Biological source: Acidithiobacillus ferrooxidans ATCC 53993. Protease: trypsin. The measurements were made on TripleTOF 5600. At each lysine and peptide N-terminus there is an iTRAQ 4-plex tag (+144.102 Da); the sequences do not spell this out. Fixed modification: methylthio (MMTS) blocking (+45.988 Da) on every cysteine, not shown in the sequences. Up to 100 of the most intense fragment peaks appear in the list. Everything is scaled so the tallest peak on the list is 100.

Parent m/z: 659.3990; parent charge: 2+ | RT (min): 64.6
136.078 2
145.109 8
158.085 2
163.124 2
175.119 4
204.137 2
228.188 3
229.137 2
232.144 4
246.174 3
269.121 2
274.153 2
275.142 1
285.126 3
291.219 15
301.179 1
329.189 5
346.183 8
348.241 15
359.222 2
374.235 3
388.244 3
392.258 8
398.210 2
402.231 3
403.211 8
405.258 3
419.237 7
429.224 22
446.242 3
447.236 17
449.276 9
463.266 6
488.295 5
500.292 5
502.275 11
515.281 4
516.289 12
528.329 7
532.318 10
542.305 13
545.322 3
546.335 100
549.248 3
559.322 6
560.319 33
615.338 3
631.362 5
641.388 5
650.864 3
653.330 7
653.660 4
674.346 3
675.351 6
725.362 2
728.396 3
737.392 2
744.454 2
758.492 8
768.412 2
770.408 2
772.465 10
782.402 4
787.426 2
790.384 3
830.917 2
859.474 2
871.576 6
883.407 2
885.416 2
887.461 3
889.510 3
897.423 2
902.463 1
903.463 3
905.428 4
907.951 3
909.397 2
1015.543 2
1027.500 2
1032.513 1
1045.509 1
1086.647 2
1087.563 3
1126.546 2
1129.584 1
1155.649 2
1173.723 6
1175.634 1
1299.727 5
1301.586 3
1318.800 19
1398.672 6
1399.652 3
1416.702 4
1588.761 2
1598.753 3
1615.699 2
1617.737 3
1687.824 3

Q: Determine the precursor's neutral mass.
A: By the relation M = (m/z − 1.00728) × 2, M is 1316.783 Da.

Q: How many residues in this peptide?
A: The peptide has 10 residues.

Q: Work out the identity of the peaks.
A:
* 145.109 = tag ion
* 232.144 = b1
* 291.219 = y1
* 346.183 = b2
* 392.258 = y2
* 419.237 = a3
* 429.224 = b3-18
* 447.236 = b3
* 449.276 = y3
* 528.329 = y4-18
* 532.318 = a4
* 542.305 = b4-18
* 546.335 = y4
* 560.319 = b4
* 758.492 = y6
* 772.465 = b6
* 871.576 = y7
* 1086.647 = y9

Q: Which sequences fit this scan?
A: {"SNTLVIPGTK": "99%"}

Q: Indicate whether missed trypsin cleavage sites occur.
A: Zero.

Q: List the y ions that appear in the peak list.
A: y1, y2, y3, y4, y6, y7 and y9.